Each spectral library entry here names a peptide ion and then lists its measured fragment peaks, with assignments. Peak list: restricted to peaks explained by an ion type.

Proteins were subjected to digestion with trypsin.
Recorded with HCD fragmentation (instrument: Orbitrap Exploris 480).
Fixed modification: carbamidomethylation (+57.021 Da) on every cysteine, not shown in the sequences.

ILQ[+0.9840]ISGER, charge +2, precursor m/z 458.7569
[158.093 0.104] y1-NH3;[175.119 0.861] y1;[199.181 0.627] a2
[227.176 0.267] b2;[356.219 0.092] b3;[431.188 0.070] y4-NH3
[448.215 0.296] y4;[561.300 0.464] y5;[672.333 0.098] y6-H2O
[690.343 1.000] y6;[803.428 0.387] y7
Est. probability: 99%

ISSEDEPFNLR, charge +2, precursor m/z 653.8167
[147.076 0.027] internal-SS-CO;[157.061 0.030] internal-SS-H2O;[173.128 0.288] a2
[175.071 0.041] internal-SS;[175.119 0.105] y1;[183.113 0.113] b2-H2O
[189.087 0.085] internal-SE-CO;[199.071 0.033] internal-SE-H2O;[201.123 0.203] b2
[217.082 0.103] internal-SE;[227.066 0.014] internal-ED-H2O;[245.077 0.083] internal-ED
[270.145 0.087] b3-H2O;[286.103 0.048] internal-SSE-H2O;[288.203 0.056] y2
[304.114 0.020] internal-SSE;[314.098 0.061] internal-SED-H2O;[323.687 0.036] y5^2
[332.108 0.096] internal-SED;[359.171 0.018] internal-PFN;[385.219 0.017] y3-NH3
[399.186 0.018] b4-H2O;[402.244 0.044] y3;[419.140 0.056] internal-SSED
[461.152 0.017] internal-SEDE;[532.223 0.015] b5;[544.753 0.016] y9-H2O^2
[549.314 0.055] y4;[629.341 0.060] y5-NH3;[646.366 1.000] y5
[757.398 0.063] y6-H2O;[758.389 0.023] y6-NH3;[775.409 0.399] y6
[872.425 0.026] y7-H2O;[890.435 0.476] y7;[1001.472 0.047] y8-H2O
[1019.478 0.195] y8;[1088.501 0.029] y9-H2O;[1089.488 0.017] y9-NH3
[1106.510 0.568] y9;[1175.529 0.061] y10-H2O;[1193.541 0.621] y10
Est. probability: 99%